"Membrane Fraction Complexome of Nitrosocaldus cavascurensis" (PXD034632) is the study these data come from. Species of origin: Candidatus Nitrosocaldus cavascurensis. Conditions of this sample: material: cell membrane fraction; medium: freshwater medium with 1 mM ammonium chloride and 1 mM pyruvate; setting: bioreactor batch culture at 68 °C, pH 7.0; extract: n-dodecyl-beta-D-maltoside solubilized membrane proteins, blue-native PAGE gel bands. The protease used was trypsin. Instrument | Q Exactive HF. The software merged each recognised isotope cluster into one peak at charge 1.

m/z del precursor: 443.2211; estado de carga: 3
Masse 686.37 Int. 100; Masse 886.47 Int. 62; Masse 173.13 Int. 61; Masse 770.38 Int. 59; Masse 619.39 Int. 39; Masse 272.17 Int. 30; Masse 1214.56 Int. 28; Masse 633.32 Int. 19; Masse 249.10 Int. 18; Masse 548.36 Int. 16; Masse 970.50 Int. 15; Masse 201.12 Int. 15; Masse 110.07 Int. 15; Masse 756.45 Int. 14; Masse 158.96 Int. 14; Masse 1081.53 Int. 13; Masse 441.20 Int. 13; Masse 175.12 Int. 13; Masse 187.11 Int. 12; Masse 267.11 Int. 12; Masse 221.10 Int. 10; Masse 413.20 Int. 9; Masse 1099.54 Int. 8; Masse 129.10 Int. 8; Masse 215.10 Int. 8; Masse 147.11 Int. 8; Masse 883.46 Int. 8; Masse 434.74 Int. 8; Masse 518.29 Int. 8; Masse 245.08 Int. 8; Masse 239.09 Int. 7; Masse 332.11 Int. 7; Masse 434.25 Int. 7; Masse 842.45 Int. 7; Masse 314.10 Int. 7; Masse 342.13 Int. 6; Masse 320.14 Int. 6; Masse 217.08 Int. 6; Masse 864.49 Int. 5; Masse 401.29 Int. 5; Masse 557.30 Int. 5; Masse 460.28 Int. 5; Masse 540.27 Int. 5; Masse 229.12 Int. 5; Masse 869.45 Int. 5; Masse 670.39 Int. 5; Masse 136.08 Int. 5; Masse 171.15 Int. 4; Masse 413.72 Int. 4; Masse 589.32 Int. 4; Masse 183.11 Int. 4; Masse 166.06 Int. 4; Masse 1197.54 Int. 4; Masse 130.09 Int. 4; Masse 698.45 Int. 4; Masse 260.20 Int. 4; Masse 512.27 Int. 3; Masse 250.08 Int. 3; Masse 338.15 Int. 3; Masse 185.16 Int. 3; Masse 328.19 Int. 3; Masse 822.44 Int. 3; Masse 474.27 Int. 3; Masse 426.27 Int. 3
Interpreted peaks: 175.12 (y1 +R); 518.29 (y4 +ELT); 633.32 (y5 +D); 770.38 (y6 +H); 883.46 (y7 +I); 970.50 (y8 +S); 1099.54 (y9 +E); 1214.56 (y10 +D); 229.12 (b2 +ID); 1081.53 (y9-H2O); 1197.54 (y10-NH3); 540.27 (b5-H2O); 201.12 (a2); 314.10 (int(DES-H2O)); 332.11 (int(DES)); 110.07 (imm. H)
Candidate sequences:
  IDESIHDELTR 99%
Modifications: none
Precursor error: -0.1 ppm
Share of listed intensity explained: 28%
Bonds covered: 8 of 10
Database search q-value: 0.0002
Protein: Uncharacterized protein (NCAV_0371, A0A2K5APK4)
Position in protein: 261-271
Species: Candidatus Nitrosocaldus
Stretches of unproven order: E8-T10